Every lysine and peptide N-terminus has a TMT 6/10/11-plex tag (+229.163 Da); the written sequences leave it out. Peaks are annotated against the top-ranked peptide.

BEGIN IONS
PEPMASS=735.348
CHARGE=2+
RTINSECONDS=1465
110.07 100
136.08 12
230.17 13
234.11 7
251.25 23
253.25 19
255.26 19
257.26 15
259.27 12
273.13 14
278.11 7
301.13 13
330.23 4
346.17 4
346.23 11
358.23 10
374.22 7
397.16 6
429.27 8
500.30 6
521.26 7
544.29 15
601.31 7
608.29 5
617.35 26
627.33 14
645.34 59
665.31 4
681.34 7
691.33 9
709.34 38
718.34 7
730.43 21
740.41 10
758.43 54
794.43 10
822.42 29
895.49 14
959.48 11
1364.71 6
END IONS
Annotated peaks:
234.11 y_2
374.22 b_2
521.26 b_3
608.29 b_4
709.34 b_5
822.42 b_6
959.48 b_7
544.29 b_4-CH4SO
645.34 b_5-CH4SO
691.33 b_5-H2O
758.43 b_6-CH4SO
895.49 b_7-CH4SO
346.23 a_2
681.34 a_5
794.43 a_6
110.07 H immonium
136.08 Y immonium
230.17 cleaved tag
Best candidate: GSM(+15.99)STIHYNTN
Certainty: confident
Formula: C58[13C]4H97N16[15N]O22S | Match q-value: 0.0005 | Source protein: p54 protein (p54, O49927) | Protein positions: 334-344 | Protein's organism: Pisum sativum | Precursor neutral mass: 1468.681 Da | Order taken from the database: G1-S2, Y8-N9, T10-N11

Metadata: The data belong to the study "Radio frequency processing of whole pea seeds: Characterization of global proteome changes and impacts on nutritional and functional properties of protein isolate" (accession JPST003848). Sample organism: Lathyrus oleraceus subsp. oleraceus. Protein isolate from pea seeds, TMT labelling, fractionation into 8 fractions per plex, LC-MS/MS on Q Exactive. Peptides were generated by digestion with trypsin. The peptides were measured on Q Exactive.